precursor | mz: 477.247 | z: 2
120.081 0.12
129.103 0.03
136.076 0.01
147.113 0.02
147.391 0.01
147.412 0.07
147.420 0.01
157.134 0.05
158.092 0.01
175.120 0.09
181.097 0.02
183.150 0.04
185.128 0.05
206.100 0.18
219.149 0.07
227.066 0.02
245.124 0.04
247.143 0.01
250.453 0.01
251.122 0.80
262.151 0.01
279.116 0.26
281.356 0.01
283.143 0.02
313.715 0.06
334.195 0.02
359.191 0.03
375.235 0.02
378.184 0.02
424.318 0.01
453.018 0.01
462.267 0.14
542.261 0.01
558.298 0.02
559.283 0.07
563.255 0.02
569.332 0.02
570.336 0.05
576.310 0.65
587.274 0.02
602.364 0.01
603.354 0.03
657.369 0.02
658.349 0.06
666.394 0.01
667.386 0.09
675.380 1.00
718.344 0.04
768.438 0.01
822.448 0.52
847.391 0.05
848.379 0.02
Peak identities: y1 +R (175.120); y2 +S (262.151); y3 +L (375.235); y4 +S (462.267); y5 +N (576.310); y6 +V (675.380); y7 +F (822.448); b2 +MF (279.116); b3 +V (378.184); y1-NH3 (158.092); y2-NH3 (245.124); y5-H2O (558.298); y5-NH3 (559.283); y6-H2O (657.369); y6-NH3 (658.349); a2 (251.122); internal-FV-CO (219.149); internal-FV (247.143); Imm-F (120.081)
Candidate: MFVNSLSR, probability 0.99
Mods: none
Elemental formula: C41H68N12O12S
Matched intensity: 78%
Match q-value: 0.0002
Residues the ladder does not order: none

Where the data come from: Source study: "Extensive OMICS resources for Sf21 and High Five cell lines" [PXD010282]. The study's record names Spodoptera frugiperda and Trichoplusia ni. Sample details: strain: High Five; material: cells; extract: tryptic peptides, high pH reversed-phase prefractionated; method: MaxQuant Andromeda peak list, HCD FTMS. Proteins were digested with trypsin. Note that fragments of known charge are reported as if singly charged.